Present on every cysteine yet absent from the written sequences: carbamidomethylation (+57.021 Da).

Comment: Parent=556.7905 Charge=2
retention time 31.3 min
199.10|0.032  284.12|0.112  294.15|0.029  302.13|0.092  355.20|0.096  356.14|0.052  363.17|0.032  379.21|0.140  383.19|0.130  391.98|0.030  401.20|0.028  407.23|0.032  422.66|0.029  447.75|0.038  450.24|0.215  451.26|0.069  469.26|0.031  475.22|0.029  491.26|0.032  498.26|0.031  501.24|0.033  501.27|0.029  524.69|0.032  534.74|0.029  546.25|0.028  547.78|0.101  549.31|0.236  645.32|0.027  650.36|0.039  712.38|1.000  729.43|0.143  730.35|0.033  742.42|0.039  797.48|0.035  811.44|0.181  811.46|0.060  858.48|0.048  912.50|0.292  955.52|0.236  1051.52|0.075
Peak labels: 379.21 y3, 450.24 y4, 549.31 y5, 712.38 y6, 811.44 y7, 912.50 y8, 302.13 b3, 401.20 b4, 447.75 y8-H2O++, 284.12 b3-H2O, 383.19 b4-H2O, 546.25 b5-H2O, 645.32 b6-H2O, 547.78 precursor-H2O++
Candidate: AETVYVAGFR
Confidence in the match: almost certain
Modified residues: none | Elemental formula: C51H77N13O15 | Calculated mass: 1111.5662 Da | Precursor error: +0.2 ppm | Intensity explained: 66% | Bonds covered: 6 of 9 | Taxon: Caulobacter vibrioides | Precursor neutral mass: 1111.566 Da | Order not shown by the fragments: A1-E2, G8-R10

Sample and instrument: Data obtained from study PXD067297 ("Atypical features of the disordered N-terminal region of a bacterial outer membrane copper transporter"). Sample: Caulobacter vibrioides NA1000. Sample conditions: strain: NA1000; medium: PYE. For digestion, trypsin was used. Mass spectrometer: timsTOF Pro.